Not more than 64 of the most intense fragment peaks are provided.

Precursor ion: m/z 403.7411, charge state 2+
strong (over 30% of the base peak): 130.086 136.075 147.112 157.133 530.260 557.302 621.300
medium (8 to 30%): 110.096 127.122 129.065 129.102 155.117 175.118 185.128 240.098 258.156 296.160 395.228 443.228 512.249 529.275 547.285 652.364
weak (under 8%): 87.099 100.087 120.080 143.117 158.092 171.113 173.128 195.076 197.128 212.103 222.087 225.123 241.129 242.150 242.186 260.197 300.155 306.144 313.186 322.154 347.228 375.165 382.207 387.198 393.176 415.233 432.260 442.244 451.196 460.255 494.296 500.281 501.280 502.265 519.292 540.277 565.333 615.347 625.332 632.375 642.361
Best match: [+26.0157]-KSAFSIK - 90%
Modifications: an acetaldehyde adduct on the N-terminus
Monoisotopic mass: 805.4698 Da
Share of listed intensity explained: 40%
Backbone bonds with an ion: 6 of 6
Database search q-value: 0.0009
Observed mass: 805.468 Da
Residues whose order the peaks leave open: none
Peak labels: 147.112 y1; 260.197 y2; 347.228 y3; 494.296 y4; 565.333 y5; 652.364 y6; 155.117 b1; 242.150 b2; 313.186 b3; 460.255 b4; 547.285 b5; 129.102 y1-H2O; 130.086 y1-NH3; 242.186 y2-H2O; 225.123 b2-NH3; 296.160 b3-NH3; 442.244 b4-H2O; 443.228 b4-NH3; 529.275 b5-H2O; 530.260 b5-NH3; 642.361 b6-H2O; 127.122 a1; 432.260 a4; 519.292 a5; 395.228 prec-NH3^2+; 306.144 int SAF; 393.176 int SAFS; 120.080 immonium F

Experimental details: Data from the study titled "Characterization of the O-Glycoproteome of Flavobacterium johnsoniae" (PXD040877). The sample was obtained from Flavobacterium johnsoniae UW101. Recorded for this sample: strain: UW101; extract: SDS-PAGE gel bands, trypsin digest. Proteolysis: trypsin. Measurements were performed with Orbitrap Fusion Lumos as the instrument.